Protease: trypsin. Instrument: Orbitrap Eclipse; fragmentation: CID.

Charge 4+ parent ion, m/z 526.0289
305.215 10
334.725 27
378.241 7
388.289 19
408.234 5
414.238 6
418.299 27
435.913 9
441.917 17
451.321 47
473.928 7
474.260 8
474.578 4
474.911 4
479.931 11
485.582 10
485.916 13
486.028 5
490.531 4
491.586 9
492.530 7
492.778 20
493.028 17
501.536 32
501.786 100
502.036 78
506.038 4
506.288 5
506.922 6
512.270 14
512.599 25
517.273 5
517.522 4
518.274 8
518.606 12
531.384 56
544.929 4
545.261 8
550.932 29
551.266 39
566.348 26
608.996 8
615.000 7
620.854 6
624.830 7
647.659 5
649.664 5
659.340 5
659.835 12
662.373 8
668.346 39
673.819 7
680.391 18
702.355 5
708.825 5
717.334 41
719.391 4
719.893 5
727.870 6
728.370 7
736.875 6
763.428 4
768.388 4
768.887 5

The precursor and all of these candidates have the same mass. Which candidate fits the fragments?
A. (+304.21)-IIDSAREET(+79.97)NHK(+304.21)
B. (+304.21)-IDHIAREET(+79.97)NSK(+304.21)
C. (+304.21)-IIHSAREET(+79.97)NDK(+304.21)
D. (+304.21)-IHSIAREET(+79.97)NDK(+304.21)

C fits best. Match counts for b and y ions: 4 for A, 3 for B, 14 for C and 12 for D.

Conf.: 0.98
Assignments: y1 = 451.321 | y2 = 566.348 | y3 = 680.391 | y8++ = 673.819 | y9++ = 717.334 | b1 = 418.299 | b2 = 531.384 | b3++ = 334.725 | b4++ = 378.241 | b8++ = 620.854 | b8+++ = 414.238 | b9+++ = 474.578 | b10++ = 768.388 | b11+++ = 550.932 | y4-H3PO4 = 763.428 | y8-H3PO4++ = 624.830 | y9-H3PO4++ = 668.346 | y9-NH3++ = 708.825 | y10-H3PO4++ = 736.875 | b9-H2O++ = 702.355 | b10-H3PO4++ = 719.391 | precursor-H3PO4++++ = 501.536 | intact tag = 305.215 | b9+++ iso1 = 474.911 | b11+++ iso1 = 551.266 | b10-H3PO4++ iso1 = 719.893 | b10++ iso1 = 768.887